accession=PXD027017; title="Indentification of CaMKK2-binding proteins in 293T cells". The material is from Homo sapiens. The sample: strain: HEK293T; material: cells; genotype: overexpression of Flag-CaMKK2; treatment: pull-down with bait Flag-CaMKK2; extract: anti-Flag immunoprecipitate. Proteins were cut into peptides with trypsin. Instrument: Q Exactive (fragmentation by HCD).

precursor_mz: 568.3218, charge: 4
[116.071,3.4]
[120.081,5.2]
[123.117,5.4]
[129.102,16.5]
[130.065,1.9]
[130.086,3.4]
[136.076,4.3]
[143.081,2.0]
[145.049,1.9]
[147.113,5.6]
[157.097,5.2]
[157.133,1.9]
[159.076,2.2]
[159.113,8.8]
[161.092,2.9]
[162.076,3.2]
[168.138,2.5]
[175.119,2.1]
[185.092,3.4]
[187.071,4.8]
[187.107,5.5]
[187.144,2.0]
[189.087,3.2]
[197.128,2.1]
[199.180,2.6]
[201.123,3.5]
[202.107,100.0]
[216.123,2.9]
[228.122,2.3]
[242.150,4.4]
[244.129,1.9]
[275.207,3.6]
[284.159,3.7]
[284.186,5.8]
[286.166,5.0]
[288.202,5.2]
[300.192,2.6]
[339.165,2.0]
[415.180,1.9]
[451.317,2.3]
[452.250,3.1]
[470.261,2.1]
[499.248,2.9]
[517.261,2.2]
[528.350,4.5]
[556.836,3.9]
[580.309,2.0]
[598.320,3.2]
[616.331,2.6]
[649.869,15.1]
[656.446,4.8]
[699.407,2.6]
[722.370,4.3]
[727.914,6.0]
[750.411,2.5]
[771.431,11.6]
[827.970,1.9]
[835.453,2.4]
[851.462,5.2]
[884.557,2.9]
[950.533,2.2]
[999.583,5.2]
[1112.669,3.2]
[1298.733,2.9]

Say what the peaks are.
147.113: y1 +K
275.207: y2 +K
528.350: y5 +GPV
656.446: y6 +K
884.557: y8 +LD
999.583: y9 +D
1112.669: y10 +L
556.836: y10++
1298.733: y12 +GE
649.869: y12++
699.407: y13++ +V
727.914: y14++ +G
771.431: y15++ +S
827.970: y16++ +I
189.087: b2 +ST
517.261: b5 +LQS
616.331: b6 +V
129.102: y1-H2O
130.086: y1-NH3
284.159: b3-H2O
499.248: b5-H2O
598.320: b6-H2O
161.092: a2
244.129: int SGV
300.192: int SVI
415.180: int GELD

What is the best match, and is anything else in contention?
1) STLQSVISGVGELDLDKGPVKK - 0.99